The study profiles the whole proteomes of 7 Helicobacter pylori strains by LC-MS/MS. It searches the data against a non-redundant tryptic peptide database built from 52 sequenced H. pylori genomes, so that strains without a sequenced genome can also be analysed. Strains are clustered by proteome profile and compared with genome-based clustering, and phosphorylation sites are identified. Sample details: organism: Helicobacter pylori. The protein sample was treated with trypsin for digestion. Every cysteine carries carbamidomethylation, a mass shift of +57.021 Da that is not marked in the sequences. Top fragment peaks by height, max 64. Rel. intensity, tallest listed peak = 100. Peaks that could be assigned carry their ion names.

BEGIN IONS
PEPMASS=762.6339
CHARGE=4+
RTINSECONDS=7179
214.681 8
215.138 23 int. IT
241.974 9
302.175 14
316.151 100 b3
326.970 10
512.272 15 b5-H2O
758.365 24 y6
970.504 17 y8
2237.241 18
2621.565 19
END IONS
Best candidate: SDLITLSAGENIESHLAYYLVCNHSLK
Certainty: tentative, 60%
Other contenders: another sequence or form - tentative, 40%
Measured neutral mass: 3046.506 Da